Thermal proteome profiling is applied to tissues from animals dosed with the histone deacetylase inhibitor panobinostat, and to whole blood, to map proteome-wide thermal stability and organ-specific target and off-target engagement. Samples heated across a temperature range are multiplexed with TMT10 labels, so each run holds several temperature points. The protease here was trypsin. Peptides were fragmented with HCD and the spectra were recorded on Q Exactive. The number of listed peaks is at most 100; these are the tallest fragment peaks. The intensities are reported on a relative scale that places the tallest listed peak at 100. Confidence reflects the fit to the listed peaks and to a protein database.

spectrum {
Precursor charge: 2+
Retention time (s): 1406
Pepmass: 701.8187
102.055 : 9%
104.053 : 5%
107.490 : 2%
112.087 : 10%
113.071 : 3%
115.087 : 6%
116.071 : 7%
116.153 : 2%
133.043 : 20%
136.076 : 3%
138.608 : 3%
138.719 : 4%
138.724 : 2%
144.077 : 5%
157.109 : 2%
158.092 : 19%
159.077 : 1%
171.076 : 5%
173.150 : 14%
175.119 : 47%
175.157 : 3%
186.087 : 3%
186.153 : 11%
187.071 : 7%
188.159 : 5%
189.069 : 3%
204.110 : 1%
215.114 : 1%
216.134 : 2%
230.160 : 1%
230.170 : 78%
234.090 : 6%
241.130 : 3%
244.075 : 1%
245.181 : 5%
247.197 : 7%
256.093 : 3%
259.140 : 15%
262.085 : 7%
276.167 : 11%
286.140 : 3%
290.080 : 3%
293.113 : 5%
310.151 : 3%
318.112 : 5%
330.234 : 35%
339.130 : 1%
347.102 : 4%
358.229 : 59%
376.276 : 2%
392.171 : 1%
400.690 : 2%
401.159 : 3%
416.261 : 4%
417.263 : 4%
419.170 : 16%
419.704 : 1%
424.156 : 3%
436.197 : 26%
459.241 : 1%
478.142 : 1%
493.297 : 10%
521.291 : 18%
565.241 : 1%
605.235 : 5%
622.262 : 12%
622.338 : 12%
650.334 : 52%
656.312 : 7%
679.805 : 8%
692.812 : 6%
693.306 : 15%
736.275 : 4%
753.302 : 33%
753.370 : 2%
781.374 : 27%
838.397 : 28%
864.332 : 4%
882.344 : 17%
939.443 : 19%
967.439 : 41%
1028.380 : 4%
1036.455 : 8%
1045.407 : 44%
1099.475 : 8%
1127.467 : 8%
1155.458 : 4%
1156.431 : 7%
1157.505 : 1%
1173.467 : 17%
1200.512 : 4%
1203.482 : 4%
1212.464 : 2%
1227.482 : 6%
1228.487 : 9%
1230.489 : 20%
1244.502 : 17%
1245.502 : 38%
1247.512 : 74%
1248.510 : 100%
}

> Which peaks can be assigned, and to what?
175.119,y1
276.167,y2
436.197,y3
565.241,y4
622.262,y5
753.302,y6
882.344,y7
1045.407,y8
358.229,b1
521.291,b2
650.334,b3
781.374,b4
838.397,b5
967.439,b6
1127.467,b7
157.109,y1-H2O
158.092,y1-NH3
259.140,y2-NH3
419.170,y3-NH3
605.235,y5-NH3
736.275,y6-NH3
864.332,y7-H2O
1028.380,y8-NH3
330.234,a1
493.297,a2
622.338,a3
939.443,a6
1099.475,a7
692.812,prec-H2O++
693.306,prec-NH3++
159.077,GE-CO internal
187.071,GE internal
189.069,MG internal
234.090,C[+57.0215]T-CO internal
244.075,C[+57.0215]T-H2O internal
262.085,C[+57.0215]T internal
290.080,EC[+57.0215] internal
293.113,YE internal
318.112,EMG internal
347.102,GEC[+57.0215] internal
424.156,YEM internal
478.142,MGEC[+57.0215] internal
102.055,imm E
104.053,imm M
112.087,imm R-NH3
133.043,imm C(cam)
136.076,imm Y
230.170,whole tag

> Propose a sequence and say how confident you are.
1) [+229.1629]-QYEMGEC[+57.0215]TR - 99%

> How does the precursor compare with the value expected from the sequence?
The computed m/z is 701.8183; the error is therefore +0.6 ppm.